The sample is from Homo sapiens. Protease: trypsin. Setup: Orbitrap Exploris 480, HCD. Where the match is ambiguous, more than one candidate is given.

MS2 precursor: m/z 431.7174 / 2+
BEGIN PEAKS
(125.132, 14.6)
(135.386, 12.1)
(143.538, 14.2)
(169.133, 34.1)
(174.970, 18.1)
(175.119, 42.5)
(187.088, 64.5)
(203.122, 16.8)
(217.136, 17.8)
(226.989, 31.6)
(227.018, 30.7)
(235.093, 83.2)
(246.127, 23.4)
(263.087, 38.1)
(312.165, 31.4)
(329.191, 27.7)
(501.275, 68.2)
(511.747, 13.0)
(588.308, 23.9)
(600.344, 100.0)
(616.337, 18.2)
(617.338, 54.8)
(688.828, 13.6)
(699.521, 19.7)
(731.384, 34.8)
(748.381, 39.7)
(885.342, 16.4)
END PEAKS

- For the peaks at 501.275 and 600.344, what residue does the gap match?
  Gap: 99.069 | Match: valine (V) | Residue mass: 99.068

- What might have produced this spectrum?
  MMVATPGR (99%)

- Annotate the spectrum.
  175.119 = y1 | 329.191 = y3 | 501.275 = y5 | 600.344 = y6 | 731.384 = y7 | 263.087 = b2 | 312.165 = y3-NH3 | 235.093 = a2

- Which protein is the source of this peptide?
  Probable ATP-dependent RNA helicase DDX41 (DDX41, Q9UJV9), residues 316 to 323.

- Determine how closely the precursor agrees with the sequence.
  The theoretical m/z is 431.7173, which gives an error of +0.2 ppm.

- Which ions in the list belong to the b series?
  b2.